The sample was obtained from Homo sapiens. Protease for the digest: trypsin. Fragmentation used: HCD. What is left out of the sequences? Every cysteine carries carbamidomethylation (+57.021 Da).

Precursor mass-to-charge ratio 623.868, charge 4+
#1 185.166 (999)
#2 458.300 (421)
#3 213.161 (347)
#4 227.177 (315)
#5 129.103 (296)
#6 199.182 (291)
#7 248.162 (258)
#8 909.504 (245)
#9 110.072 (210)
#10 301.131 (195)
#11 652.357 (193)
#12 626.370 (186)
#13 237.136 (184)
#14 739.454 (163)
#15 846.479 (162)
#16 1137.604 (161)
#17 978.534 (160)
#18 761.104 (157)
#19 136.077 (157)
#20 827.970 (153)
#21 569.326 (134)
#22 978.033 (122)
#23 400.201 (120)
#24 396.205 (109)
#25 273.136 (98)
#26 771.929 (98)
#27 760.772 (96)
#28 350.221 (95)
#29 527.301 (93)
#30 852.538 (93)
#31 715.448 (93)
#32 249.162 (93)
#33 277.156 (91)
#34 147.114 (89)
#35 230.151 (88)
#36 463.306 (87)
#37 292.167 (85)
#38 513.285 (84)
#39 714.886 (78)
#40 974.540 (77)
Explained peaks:
- Imm-H, 110.07
- y1-H2O, 129.10
- Imm-Y, 136.08
- y1, 147.11
- a2, 185.17
- internal-II-CO, 199.18
- b2, 213.16
- internal-II, 227.18
- y2-H2O, 230.15
- internal-VH, 237.14
- y2, 248.16
- internal-YL-CO, 249.16
- internal-HY-CO, 273.14
- internal-YL, 277.16
- internal-YK, 292.17
- internal-HY, 301.13
- internal-LVH, 350.22
- internal-VHY, 400.20
- y4, 458.30
- internal-ILVH, 463.31
- internal-LVHY, 513.29
- internal-HYLL, 527.30
- y15+++, 652.36
- y11++, 714.89
- y18+++, 760.77
- y18+++ isotope, 761.10
- y13++, 827.97
- y7, 846.48
- y14++, 909.50
- y8, 974.54
- y15++, 978.03
- y15++ isotope, 978.53
- y9, 1137.60
Possible identities: {"VIILVHYLLYKYQMKEPITK": 0.99}
Formula: C121H194N26O28S
Explained intensity: 88%
Bond coverage: 11 of 19
Taxon: Homo sapiens
Measured neutral mass: 2491.443 Da